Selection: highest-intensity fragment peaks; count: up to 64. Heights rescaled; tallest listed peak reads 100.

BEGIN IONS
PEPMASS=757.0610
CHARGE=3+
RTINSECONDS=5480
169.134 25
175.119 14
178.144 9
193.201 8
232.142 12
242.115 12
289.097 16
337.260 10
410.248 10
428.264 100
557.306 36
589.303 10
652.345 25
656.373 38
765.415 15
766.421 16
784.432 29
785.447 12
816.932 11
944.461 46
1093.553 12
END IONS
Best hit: GTAITHALTSASTLC[+57.0215]QVEPVGR
ID confidence: strong
PTMs: carbamidomethylation on C15; Theoretical neutral mass: 2268.1532 Da; Matched intensity: 77%; Bonds covered: 9 of 21; Neutral mass: 2268.161 Da; Order taken from the database: G1-A7, T9-L14, P19-V20
Fragment assignments: y1 (175.119), y2 (232.142), y4 (428.264), y5 (557.306), y6 (656.373), y7 (784.432), y8 (944.461), b7 (652.345), b8 (765.415), y7-H2O (766.421), b12-H2O (1093.553), int(C[+57.0215]Q) (289.097)

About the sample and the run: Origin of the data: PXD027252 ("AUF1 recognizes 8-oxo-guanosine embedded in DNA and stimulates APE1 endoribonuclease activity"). Species sampled: Homo sapiens. Proteins were digested with trypsin. The instrument was Q Exactive, and the fragmentation method was HCD.